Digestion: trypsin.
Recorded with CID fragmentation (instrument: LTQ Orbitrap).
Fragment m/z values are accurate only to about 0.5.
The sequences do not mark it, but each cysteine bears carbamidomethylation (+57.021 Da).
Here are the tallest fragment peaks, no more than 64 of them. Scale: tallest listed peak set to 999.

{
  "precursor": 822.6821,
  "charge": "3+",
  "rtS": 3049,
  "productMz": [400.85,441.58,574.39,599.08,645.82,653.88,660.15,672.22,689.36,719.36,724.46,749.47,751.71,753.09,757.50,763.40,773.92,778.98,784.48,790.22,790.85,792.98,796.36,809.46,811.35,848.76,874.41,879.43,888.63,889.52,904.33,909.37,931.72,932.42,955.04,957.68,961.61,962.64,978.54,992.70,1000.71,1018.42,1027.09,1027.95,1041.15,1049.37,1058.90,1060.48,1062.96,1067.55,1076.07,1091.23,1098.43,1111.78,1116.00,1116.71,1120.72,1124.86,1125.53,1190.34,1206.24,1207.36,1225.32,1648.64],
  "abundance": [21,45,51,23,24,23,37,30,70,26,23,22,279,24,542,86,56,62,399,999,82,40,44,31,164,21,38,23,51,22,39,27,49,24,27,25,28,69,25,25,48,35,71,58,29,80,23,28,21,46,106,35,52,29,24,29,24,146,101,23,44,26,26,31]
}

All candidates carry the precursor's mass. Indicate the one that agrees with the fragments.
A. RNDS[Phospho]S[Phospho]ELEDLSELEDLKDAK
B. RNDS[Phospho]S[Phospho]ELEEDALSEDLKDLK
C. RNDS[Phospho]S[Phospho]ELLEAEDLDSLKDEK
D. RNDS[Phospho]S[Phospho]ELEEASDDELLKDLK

RNDS[Phospho]S[Phospho]ELEDLSELEDLKDAK, listed as A.

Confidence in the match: 98%
Assigned peaks:
- 689.36: y6
- 719.36: b12-H3PO4++
- 753.09: y13++
- 790.22: parent-H3PO4+++
- 809.46: y14++
- 931.72: y8
- 957.68: y16++
- 1018.42: b17-H3PO4++
- 1041.15: y17++
- 1060.48: y9
- 1067.55: b17++
- 1076.07: b18-H3PO4++
- 1091.23: b8
- 1098.43: y18++
- 1111.78: b19-H3PO4++
- 1124.86: b18++
- 1648.64: b13